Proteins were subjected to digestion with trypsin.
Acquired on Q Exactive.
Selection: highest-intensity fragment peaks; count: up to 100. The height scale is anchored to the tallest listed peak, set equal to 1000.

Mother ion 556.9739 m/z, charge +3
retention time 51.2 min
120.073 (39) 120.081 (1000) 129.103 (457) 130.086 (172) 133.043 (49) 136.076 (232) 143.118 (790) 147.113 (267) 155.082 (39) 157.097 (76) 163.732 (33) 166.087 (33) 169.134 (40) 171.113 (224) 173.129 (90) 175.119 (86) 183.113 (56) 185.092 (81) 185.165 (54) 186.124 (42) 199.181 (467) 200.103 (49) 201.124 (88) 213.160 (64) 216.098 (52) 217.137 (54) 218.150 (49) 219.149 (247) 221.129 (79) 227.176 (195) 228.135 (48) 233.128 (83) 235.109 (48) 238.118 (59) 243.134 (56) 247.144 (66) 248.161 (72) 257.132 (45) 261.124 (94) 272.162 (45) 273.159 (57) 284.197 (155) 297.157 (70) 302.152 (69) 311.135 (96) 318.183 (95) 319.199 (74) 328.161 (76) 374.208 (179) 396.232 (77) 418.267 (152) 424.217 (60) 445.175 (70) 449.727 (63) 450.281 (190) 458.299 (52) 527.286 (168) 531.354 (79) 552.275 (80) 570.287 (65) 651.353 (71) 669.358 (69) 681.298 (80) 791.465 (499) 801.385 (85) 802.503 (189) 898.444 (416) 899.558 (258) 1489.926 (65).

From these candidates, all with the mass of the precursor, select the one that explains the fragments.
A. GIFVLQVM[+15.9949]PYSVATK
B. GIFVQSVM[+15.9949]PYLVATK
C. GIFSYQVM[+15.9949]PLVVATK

The peptide is GIFVQSVM[+15.9949]PYLVATK (B). Number of matched b and y ions: 7 for A, 9 for B and 6 for C.

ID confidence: 0.99
Annotation:
120.081  imm. F
129.103  y1-H2O
130.086  y1-NH3
136.076  imm. Y
143.118  a2
147.113  y1
171.113  b2
185.165  internal LV-CO
201.124  y4-NH3²⁺
213.160  internal LV
216.098  internal QS
219.149  internal FV-CO
228.135  internal VQ
233.128  internal PY-CO
247.144  internal FV
248.161  y2
261.124  internal PY
272.162  internal VAT
284.197  internal LVA
318.183  b3
319.199  y3
374.208  internal PYL
396.232  y7²⁺
418.267  y4
531.354  y5
791.465  y7